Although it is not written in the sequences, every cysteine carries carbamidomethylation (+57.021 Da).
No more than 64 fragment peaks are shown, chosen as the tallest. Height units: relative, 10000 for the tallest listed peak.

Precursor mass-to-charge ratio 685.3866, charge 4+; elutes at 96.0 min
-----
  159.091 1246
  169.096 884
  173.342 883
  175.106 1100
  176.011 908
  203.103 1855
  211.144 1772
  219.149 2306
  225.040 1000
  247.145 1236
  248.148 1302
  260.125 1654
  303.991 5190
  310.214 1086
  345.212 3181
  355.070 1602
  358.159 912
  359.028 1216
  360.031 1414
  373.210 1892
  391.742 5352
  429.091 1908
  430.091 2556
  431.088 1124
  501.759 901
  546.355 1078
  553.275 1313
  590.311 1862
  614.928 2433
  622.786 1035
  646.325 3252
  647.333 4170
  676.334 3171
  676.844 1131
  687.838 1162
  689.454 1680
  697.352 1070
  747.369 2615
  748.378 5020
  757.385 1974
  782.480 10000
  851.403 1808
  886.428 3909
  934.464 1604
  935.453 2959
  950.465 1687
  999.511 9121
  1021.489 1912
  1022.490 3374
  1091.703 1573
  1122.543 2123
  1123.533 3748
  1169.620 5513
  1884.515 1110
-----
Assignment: QAHELSNAVNQSLLAAPLVPPQLTVK (confidence 0.60); something else (confidence 0.40)
Observed mass: 2737.517 Da
Peak assignments:
391.742  y7++
546.355  y10++
687.838  b13-H2O++
782.480  y7+
851.403  b8+
950.465  b9+
1091.703  y10+
Likely interfering peptide: TTGIIETQFSFK/2 at m/z 686.36, with b2+ 203.103, b3+ 260.125, b4+ 373.210, y6+ 757.385, y7+ 886.428, y8+ 999.511, y10+ 1169.620

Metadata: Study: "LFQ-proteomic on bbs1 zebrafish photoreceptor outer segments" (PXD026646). The analysed material came from Danio rerio. Sample details: material: photoreceptor outer segments (retina); genotype: wild type sibling; time: adult, 5 months; extract: sucrose gradient enriched outer segments. Enzyme used for proteolysis: trypsin. Acquired on Q Exactive HF with HCD.